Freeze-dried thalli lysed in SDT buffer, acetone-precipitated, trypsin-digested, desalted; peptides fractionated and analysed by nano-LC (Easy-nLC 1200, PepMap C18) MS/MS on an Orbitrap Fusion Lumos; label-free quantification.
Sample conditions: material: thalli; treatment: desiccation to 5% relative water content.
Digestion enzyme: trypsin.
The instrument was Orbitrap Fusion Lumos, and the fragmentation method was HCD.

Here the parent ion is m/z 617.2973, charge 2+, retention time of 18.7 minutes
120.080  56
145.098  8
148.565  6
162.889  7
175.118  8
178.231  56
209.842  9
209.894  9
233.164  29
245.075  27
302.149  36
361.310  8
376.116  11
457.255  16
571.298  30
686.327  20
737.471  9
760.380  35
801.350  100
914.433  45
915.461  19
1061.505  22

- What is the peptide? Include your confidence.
  1) ATFIDDNPNAR - 0.99

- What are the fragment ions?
  y7 = 801.350 | immonium F = 120.080 | y8 = 914.433 | b3-H2O = 302.149 | y5 = 571.298 | y9 = 1061.505 | y6 = 686.327 | y4 = 457.255 | a2 = 145.098 | y1 = 175.118

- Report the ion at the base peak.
  m/z 801.350: y7, the last 7 residues (DDNPNAR), charge 1+.

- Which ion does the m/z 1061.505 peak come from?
  What appears at m/z 1061.505 is y9, namely the last 9 residues (FIDDNPNAR), charge 1+.

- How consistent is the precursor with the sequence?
  The error is +1.2 ppm relative to the theoretical m/z of 617.2966.